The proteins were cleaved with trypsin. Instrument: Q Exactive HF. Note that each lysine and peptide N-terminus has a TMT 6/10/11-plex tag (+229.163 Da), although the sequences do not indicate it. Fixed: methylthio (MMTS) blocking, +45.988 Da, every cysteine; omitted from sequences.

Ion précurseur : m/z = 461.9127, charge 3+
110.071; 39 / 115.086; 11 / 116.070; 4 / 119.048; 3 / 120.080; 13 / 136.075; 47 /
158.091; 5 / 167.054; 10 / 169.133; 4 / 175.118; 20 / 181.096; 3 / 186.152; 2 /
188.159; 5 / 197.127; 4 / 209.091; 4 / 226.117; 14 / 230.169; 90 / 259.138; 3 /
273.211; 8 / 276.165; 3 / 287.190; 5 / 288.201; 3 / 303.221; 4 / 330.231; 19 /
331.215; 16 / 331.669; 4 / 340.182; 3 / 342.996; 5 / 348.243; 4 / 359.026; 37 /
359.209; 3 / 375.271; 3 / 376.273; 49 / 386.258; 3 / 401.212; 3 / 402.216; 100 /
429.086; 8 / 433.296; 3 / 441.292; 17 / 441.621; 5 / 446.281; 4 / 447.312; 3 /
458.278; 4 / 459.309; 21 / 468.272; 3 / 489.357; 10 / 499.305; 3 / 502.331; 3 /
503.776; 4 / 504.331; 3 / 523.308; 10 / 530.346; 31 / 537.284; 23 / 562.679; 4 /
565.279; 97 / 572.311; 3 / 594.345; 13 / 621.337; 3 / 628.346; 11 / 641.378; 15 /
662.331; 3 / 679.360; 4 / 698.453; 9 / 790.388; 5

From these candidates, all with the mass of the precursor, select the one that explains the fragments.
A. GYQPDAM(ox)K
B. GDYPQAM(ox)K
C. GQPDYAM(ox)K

Answer: B
Matched b and y ions: 5 for A, 8 for B and 5 for C.

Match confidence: near certain, 99%
Labelled peaks:
y1+ 376.27
y2+ 523.31
y3+ 594.35
b1+ 287.19
b2+ 402.22
b3+ 565.28
b4+ 662.33
b5+ 790.39
y2-CH4SO+ 459.31
y3-CH4SO+ 530.35
a3+ 537.28
PQ internal 226.12
imm. Y 136.08
cleaved tag 230.17